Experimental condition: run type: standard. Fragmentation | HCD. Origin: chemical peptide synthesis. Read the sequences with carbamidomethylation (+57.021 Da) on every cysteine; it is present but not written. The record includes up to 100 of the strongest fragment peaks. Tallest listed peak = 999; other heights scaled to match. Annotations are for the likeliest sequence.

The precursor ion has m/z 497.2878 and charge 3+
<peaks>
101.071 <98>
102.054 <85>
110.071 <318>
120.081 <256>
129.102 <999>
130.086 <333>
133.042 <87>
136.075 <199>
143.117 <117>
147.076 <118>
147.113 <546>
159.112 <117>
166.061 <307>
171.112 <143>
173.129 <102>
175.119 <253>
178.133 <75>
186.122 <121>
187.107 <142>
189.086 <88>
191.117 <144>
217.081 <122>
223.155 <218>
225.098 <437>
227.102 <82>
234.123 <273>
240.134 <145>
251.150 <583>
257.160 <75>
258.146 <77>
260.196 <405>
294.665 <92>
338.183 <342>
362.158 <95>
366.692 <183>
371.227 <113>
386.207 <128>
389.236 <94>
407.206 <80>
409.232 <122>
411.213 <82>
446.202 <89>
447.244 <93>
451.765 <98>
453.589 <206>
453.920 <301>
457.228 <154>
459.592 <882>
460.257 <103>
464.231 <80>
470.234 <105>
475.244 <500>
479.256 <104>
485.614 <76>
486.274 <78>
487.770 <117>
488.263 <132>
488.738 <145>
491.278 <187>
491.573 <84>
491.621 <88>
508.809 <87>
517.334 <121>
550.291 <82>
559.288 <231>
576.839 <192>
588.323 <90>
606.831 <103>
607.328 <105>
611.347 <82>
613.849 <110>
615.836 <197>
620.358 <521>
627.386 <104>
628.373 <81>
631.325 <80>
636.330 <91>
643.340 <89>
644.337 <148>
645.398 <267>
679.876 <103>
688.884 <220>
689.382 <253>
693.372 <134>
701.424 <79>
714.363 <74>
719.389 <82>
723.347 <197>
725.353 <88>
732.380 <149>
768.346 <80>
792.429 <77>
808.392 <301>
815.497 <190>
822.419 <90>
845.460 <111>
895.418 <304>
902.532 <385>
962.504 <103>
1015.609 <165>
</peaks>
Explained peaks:
147.11 → y1
260.20 → y2
389.24 → y3
517.33 → y4
645.40 → y5
815.50 → y7
902.53 → y8
451.77 → y8^2+
1015.61 → y9
576.84 → y10^2+
620.36 → y11^2+
688.88 → y12^2+
459.59 → y12^3+
251.15 → b2
338.18 → b3
475.24 → b4
588.32 → b5
294.67 → b5^2+
732.38 → b7
366.69 → b7^2+
845.46 → b8
615.84 → b11^2+
129.10 → y1-H2O
130.09 → y1-NH3
371.23 → y3-H2O
627.39 → y5-H2O
628.37 → y5-NH3
611.35 → y11-H2O^2+
679.88 → y12-H2O^2+
457.23 → b4-H2O
714.36 → b7-H2O
606.83 → b11-H2O^2+
607.33 → b11-NH3^2+
223.16 → a2
447.24 → a4
491.28 → prec-H2O^3+
491.62 → prec-NH3^3+
143.12 → int(GI-CO)
171.11 → int(GI)
225.10 → int(HS)
240.13 → int(KE-H2O)
257.16 → int(QK)
258.15 → int(KE)
362.16 → int(HSH)
101.07 → Q immonium
102.05 → E immonium
110.07 → H immonium
689.38 → y12^2+ M+1
Possible identities:
1) IHSHLSGIQKEIK: very high
Modifications: none; Monoisotopic mass: 1488.8413 Da; Measured neutral mass: 1488.842 Da